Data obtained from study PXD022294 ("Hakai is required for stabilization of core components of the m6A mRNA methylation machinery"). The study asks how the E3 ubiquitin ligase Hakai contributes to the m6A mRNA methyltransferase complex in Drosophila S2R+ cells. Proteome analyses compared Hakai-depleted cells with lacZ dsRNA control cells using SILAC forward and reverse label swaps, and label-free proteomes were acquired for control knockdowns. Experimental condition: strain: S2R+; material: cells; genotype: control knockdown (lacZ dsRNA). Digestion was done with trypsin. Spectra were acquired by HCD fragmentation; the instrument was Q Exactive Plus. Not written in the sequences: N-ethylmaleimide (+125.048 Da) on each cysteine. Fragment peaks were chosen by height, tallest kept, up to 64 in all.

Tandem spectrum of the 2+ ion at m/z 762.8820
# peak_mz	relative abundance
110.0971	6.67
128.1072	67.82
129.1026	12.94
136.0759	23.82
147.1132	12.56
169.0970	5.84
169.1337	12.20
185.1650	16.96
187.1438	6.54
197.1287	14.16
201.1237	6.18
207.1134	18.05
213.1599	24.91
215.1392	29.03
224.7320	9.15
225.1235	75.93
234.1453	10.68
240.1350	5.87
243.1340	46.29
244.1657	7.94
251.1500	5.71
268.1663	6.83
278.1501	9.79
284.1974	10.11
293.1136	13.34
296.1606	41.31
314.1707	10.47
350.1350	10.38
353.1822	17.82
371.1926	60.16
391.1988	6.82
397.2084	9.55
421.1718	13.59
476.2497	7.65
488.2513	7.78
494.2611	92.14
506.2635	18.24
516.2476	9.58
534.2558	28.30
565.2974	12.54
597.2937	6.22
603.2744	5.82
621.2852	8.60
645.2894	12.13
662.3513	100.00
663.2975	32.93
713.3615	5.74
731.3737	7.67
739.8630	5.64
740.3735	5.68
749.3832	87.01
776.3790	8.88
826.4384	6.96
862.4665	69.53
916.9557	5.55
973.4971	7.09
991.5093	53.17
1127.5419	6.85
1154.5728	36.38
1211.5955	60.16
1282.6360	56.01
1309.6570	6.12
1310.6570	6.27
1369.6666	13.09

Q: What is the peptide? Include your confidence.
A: [Acetyl]-LSAGYELSPAPYSK - high

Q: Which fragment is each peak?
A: 147.1132 (y1); 234.1453 (y2); 397.2084 (y3); 494.2611 (y4); 565.2974 (y5); 662.3513 (y6); 749.3832 (y7); 862.4665 (y8); 991.5093 (y9); 1154.5728 (y10); 1211.5955 (y11); 1282.6360 (y12); 1369.6666 (y13); 243.1340 (b2); 314.1707 (b3); 371.1926 (b4); 534.2558 (b5); 663.2975 (b6); 776.3790 (b7); 129.1026 (y1-18); 476.2497 (y4-18); 731.3737 (y7-18); 973.4971 (y9-18); 597.2937 (y11-18^2); 225.1235 (b2-18); 296.1606 (b3-18); 353.1822 (b4-18); 516.2476 (b5-18); 645.2894 (b6-18); 128.1072 (a1); 215.1392 (a2); 506.2635 (a5); 169.0970 (PA internal); 201.1237 (LS internal); 293.1136 (YE internal); 350.1350 (GYE internal); 421.1718 (AGYE internal); 136.0759 (imm(Y))

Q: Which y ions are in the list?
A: y1, y2, y3, y4, y5, y6, y7, y8, y9, y10, y11, y12 and y13.